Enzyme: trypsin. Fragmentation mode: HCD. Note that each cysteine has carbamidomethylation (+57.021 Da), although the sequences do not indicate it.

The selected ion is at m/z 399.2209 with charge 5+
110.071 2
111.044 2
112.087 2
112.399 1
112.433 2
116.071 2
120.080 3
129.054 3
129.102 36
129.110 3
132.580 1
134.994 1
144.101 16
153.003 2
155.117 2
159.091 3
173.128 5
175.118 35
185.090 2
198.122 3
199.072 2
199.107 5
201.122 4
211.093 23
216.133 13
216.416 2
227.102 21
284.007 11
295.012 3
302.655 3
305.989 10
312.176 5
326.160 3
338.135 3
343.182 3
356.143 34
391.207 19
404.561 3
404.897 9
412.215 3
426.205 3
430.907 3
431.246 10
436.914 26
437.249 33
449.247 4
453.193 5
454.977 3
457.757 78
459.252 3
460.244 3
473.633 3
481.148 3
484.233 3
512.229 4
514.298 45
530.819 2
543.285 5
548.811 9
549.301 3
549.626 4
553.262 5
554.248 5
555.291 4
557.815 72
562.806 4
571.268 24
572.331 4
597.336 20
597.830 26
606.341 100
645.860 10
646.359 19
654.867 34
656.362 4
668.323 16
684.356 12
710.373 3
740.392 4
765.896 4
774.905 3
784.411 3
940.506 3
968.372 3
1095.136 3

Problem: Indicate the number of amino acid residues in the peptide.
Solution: Peptide length = 16 residues.

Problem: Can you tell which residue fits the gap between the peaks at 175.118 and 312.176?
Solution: For a gap of 137.058, the match is histidine (H), with residue mass 137.059.

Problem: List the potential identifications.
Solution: LSKPEEPPSIWRLFHR - near certain, 99%

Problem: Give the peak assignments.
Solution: 606.341 (y9++); 457.757 (y6++); 557.815 (y8++); 514.298 (y7++); 175.118 (y1); 654.867 (y10++); 356.143 (internal PEE); 437.249 (y10+++ 13C); 436.914 (y10+++); 597.830 (y9-NH3++); 227.102 (internal PE); 597.336 (y9-H2O++); 391.207 (b7++); 646.359 (y10-NH3++); 216.133 (internal SK); 684.356 (b6); 645.860 (y10-H2O++); 548.811 (y8-H2O++); 453.193 (internal PEEP); 312.176 (y2); 173.128 (a2); 199.107 (internal PE-CO); 555.291 (y13+++); 572.331 (y4); 201.122 (b2); 656.362 (a6); 449.247 (y6-NH3++); 159.091 (immonium W); 774.905 (y12-H2O++); 338.135 (internal PEE-H2O); 198.122 (internal SK-H2O); 549.301 (y8-NH3++); 404.561 (y9+++); 120.080 (immonium F); 110.071 (immonium H); 185.090 (internal PS); 112.087 (immonium R-NH3)

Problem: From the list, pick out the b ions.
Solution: b2, b6 and b7.

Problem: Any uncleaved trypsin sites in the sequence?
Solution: Total missed: 1 (after R12).

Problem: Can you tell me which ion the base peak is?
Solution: m/z: 606.341 | Ion: y9++ | Description: the last 9 residues (PSIWRLFHR), charge 2+

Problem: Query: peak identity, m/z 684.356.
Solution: m/z 684.356 = b6; the first 6 residues (LSKPEE), charge 1+.